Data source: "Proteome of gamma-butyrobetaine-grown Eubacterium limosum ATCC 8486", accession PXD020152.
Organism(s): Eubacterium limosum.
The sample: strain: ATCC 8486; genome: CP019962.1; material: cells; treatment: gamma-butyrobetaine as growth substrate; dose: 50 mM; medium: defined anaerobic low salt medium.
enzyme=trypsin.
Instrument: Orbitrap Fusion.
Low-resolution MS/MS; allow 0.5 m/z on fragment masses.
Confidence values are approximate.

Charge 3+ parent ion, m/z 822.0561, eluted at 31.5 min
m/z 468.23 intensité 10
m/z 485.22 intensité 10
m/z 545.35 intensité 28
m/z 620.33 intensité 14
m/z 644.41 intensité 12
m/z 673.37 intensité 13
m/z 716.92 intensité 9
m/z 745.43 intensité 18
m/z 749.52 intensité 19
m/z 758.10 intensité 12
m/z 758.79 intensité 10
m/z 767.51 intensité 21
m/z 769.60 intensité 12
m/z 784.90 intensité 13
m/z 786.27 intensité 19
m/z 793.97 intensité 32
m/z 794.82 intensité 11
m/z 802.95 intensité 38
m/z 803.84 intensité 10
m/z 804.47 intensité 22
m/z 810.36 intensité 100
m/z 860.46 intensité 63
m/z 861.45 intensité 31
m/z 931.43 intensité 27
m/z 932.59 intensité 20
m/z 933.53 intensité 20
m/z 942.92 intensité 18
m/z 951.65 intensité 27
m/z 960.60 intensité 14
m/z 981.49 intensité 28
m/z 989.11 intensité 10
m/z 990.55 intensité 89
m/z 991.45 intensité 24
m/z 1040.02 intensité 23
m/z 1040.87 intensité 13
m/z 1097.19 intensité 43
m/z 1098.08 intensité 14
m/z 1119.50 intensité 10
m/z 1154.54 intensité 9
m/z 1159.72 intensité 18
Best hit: GTLNVDGN(+0.98)GHTYDSTADTVGDLLK (prob. 80%); or none of these (prob. 20%)
Fragment annotation:
| m/z | ion |
|---|---|
| 545.35 | y5 |
| 644.41 | y6 |
| 745.43 | y7 |
| 860.46 | y8 |
| 931.43 | y9 |
| 1119.50 | y11 |
| 990.55 | y19++ |
| 1040.02 | y20++ |
| 1097.19 | y21++ |
| 769.60 | y22+++ |
| 485.22 | b5 |
| 673.37 | b13++ |
| 716.92 | b14++ |
| 767.51 | b15++ |
| 802.95 | b16++ |
| 960.60 | b19++ |
| 989.11 | b20++ |
| 1159.72 | b23++ |
| 468.23 | b5-NH3 |
| 793.97 | b16-H2O++ |
| 861.45 | y8 13C |
| 932.59 | y9 13C |